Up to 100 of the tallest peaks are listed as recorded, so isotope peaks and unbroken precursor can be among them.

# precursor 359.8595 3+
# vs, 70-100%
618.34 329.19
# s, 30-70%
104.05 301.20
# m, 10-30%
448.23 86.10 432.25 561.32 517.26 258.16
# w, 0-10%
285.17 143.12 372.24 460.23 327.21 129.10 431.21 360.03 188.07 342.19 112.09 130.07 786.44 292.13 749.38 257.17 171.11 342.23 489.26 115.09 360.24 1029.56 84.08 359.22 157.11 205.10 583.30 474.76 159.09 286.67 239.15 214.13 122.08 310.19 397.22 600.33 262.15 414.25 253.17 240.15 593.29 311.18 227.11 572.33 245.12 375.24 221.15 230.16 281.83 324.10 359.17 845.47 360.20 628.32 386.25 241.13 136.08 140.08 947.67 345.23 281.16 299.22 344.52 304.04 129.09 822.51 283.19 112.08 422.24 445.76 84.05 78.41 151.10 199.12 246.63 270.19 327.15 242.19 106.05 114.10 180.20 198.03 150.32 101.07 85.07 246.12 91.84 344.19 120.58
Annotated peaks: 205.10: y_1 | 292.13: y_2 | 448.23: y_3 | 561.32: y_4 | 281.16: y_4(2+) | 618.34: y_5 | 749.38: y_6 | 258.16: b_2 | 329.19: b_3 | 460.23: b_4 | 517.26: b_5 | 786.44: b_7 | 431.21: y_3-17 | 600.33: y_5-18 | 240.15: b_2-18 | 241.13: b_2-17 | 120.58: b_2-18(2+) | 311.18: b_3-18 | 230.16: a_2 | 301.20: a_3 | 489.26: a_5 | 143.12: int. GL-28 | 171.11: int. GL | 270.19: int. LR | 327.21: int. GLR | 414.25: int. GLRS | 86.10: imm. L/I | 104.05: imm. M | 112.09: imm. R-17 | 159.09: imm. W
Leading candidate: RTAMGLRSW
Posterior probability: 99%
Modified residues: none; Molecular formula: C46H76N16O12S; Calculated mass: 1076.5549 Da; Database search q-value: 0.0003; Source protein: Semaphorin-4B (SEMA4B, Q9NPR2); Location: 3-11; Protein's organism: Homo sapiens; Order taken from the database: R1-T2

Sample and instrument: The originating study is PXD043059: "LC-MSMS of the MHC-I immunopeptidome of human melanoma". The sample derives from Homo sapiens. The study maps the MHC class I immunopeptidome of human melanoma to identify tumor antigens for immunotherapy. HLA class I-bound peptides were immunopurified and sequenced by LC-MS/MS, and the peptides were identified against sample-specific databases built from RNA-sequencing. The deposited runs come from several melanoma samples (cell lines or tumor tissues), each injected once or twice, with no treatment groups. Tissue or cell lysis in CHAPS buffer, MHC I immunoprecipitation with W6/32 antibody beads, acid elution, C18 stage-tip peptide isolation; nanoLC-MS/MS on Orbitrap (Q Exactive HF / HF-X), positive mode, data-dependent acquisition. Conditions of this sample: extract: MHC class I immunoprecipitated peptides. The peptides were analyzed without enzymatic digestion.